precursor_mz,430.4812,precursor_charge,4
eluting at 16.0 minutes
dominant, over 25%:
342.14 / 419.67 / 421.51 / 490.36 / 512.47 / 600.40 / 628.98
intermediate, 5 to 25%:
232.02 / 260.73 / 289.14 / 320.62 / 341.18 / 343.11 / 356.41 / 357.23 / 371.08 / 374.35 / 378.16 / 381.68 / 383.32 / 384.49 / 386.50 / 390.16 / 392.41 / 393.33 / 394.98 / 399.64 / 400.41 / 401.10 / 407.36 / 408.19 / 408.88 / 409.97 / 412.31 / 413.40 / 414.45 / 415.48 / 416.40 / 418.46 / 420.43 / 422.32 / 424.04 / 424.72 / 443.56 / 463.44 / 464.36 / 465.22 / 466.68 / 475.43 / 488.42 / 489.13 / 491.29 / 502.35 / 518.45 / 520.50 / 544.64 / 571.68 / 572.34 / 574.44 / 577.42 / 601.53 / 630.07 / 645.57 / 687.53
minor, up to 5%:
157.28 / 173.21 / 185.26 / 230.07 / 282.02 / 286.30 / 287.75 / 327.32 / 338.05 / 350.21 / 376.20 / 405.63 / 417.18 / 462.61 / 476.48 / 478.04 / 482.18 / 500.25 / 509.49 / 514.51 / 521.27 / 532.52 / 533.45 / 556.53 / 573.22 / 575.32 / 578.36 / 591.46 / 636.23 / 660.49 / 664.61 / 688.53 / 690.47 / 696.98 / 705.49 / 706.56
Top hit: K(+8.01)ALAAGGYDVEK(+8.01)NNSR(+10.01)
Probability: 99%
Lower-ranked matches: -
Mods: a heavy SILAC label on K1, a heavy SILAC label on K12 and a heavy SILAC label on R16 | Elemental formula: C53[13C]18H117N15[15N]8O25 | Precursor error: -0.0 ppm | Explained intensity: 38% | Backbone bonds with an ion: 8 of 15 | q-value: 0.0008 | Residues the ladder does not order: K1-A4, D9-V10, E11-K12, N13-S15
Explained peaks: 185.26 y1 | 371.08 b8++ | 383.32 y6++ | 392.41 b4 | 393.33 b4 isotope | 419.67 y11+++ or b9-H2O++ | 443.56 y12+++ | 463.44 b5 | 464.36 b5 isotope | 490.36 y8++ | 500.25 y4 | 502.35 b6-H2O | 512.47 b15+++ | 520.50 b6 | 577.42 b7 | 578.36 b7 isotope | 600.40 y10++ | 628.98 y11++

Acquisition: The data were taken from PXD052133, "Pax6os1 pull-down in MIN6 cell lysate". The material is from Mus musculus. Conditions of this sample: strain: MIN6; material: cell lysate; treatment: RNA pull-down; bait: Pax6os1 (heavy) mixed with Slc16a1 3' UTR control (light). Cleaved with trypsin. MS2 spectra: CID, acquired on Orbitrap Fusion. Fragments were measured at unit resolution, so match them within 0.5 m/z.